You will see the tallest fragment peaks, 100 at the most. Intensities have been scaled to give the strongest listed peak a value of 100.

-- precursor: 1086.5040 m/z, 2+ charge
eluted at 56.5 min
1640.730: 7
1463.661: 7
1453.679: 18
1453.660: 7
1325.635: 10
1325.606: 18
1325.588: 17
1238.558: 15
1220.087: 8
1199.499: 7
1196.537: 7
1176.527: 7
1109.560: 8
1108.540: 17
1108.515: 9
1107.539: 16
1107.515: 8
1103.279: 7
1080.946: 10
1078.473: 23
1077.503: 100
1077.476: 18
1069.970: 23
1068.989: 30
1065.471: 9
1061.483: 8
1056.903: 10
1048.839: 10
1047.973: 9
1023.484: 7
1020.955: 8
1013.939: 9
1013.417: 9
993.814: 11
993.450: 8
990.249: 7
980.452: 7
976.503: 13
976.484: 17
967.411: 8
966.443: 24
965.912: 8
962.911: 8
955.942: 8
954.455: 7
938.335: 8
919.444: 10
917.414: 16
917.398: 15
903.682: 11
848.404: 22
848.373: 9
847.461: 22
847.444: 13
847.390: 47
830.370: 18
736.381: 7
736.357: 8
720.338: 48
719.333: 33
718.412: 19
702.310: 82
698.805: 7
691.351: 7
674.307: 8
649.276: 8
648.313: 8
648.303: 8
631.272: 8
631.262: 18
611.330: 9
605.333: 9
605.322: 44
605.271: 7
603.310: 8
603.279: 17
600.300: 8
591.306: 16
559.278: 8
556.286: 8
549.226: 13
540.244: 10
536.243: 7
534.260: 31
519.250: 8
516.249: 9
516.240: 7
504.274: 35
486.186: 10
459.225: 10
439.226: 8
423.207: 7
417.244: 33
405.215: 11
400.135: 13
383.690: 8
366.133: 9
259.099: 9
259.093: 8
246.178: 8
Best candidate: QLYENAQSMMEELTSGNVK, probability 99%
Chemical formula: C90H146N24O34S2
Error: +2.8 ppm
Protein match: Uncharacterized protein (NEF87_004051, A0ABY6HWK5)
Species: Candidatus Lokiarchaeum
Order not shown by the fragments: Q1-L2, G16-N17, V18-K19
Peak labels:
ion	m/z
y2	246.178
y4	417.244
y5	504.274
y6	605.322
y7	718.412
y8	847.444
y9	976.503
y10	1107.539
y11	1238.558
y12	1325.606
y13	1453.660
y17 2+	965.912
b3	405.215
b4	534.260
b5	648.303
b6	719.333
b7	847.390
b9	1065.471
y18-NH3 2+	1013.939
b4-H2O	516.249
b5-NH3	631.272
b6-NH3	702.310
b7-NH3	830.370
b8-NH3	917.398
prec-H2O 2+	1077.503
internal EE	259.093
y10 isotope	1108.540

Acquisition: Species of origin: Candidatus Lokiarchaeum ossiferum. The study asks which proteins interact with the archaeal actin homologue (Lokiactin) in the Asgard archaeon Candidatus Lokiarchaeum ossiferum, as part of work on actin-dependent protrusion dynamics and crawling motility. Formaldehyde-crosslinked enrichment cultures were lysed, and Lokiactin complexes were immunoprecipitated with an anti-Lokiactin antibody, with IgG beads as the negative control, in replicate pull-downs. Sample conditions: material: formaldehyde-crosslinked cell lysate; treatment: anti-Lokiactin antibody pull-down; extract: immunoprecipitation, on-bead digest. Proteolysis was carried out with trypsin. Instrument = timsTOF HT.